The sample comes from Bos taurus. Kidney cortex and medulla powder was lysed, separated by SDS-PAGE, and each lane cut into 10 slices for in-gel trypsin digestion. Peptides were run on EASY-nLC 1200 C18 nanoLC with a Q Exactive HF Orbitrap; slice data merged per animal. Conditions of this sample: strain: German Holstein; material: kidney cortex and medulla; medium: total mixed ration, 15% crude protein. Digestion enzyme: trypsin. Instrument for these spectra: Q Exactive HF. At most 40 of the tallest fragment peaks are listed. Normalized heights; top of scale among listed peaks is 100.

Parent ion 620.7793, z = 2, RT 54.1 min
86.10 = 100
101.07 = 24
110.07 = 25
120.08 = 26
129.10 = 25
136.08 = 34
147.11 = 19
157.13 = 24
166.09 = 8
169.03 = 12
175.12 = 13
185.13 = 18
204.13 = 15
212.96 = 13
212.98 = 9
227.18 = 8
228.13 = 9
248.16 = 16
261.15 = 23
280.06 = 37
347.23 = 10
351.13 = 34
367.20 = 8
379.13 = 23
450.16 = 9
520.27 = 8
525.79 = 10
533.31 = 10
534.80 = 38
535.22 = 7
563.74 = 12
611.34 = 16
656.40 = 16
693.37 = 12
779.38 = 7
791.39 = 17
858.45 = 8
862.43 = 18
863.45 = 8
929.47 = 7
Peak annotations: 147.11 y1; 248.16 y2; 347.23 y3; 533.31 y4; 791.39 y6; 862.43 y7; 280.06 b2; 379.13 b3; 450.16 b4; 129.10 y1-H2O; 351.13 a3; 101.07 Q immonium
Peptide call: C(+47.98)QVAEEWVTK (confidence 85%)
Modifications: trioxidation on C1; Calculated monoisotopic mass: 1239.5442 Da; Precursor error: -0.1 ppm; Bonds covered: 7 of 9; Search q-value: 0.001; From protein: N-acetylneuraminate lyase (NPL, Q29RY9); Location: 64-73; Measured neutral mass: 1239.544 Da